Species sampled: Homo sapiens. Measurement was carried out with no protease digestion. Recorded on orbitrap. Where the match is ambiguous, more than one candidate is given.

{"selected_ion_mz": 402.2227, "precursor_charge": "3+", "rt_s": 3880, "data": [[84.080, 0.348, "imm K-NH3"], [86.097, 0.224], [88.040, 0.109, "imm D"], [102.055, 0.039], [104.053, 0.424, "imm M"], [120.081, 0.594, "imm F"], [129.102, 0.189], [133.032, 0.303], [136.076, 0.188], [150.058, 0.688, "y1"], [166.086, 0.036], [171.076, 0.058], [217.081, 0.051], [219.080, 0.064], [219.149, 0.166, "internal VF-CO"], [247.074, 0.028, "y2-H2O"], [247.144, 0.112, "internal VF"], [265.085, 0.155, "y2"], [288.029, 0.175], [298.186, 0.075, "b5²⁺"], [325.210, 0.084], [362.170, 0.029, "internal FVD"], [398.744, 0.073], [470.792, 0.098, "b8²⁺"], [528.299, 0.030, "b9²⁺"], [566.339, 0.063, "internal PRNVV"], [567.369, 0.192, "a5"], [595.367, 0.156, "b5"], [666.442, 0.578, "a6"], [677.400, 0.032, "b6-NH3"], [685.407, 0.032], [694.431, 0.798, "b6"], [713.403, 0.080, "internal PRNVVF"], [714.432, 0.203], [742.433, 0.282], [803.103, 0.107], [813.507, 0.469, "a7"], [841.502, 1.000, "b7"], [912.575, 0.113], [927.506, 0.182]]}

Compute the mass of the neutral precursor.
1203.646 Da = 3 × (m/z − 1.00728).

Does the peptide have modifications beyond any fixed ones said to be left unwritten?
Nope.

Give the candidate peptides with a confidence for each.
1. KPRNVVFVDM, 99%

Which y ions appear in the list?
y1 and y2.

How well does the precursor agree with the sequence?
Expected m/z 402.2217; deviation +2.4 ppm.

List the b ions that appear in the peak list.
b5, b6, b7, b8 and b9.